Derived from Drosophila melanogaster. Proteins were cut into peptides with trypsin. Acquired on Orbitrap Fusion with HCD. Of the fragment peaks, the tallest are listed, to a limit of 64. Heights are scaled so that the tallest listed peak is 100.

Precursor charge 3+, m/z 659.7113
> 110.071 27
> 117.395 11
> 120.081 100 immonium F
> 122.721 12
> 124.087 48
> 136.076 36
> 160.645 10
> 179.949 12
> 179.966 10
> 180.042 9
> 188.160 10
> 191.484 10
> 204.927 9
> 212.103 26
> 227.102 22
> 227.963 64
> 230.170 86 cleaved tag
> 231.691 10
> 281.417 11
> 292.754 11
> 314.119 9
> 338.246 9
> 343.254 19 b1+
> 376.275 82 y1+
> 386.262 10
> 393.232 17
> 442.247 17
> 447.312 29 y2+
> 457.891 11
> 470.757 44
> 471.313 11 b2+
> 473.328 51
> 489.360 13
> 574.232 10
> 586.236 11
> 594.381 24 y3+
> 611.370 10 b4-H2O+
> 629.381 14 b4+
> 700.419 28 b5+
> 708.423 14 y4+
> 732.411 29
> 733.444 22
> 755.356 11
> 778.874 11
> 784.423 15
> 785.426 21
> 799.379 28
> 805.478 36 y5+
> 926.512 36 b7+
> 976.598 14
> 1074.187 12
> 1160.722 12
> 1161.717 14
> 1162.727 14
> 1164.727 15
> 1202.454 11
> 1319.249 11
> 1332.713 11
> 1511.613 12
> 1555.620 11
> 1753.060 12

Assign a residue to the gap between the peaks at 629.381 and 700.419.
The two peaks differ by 71.038; this matches alanine (A), residue mass 71.037.

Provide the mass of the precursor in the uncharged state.
Using (m/z − 1.00728) × 3, the mass is 1976.112 Da.

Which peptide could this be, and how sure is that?
- (tmt)-LQASAPEFVPNFAK(tmt): almost certain

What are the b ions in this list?
b1, b2, b4, b5 and b7.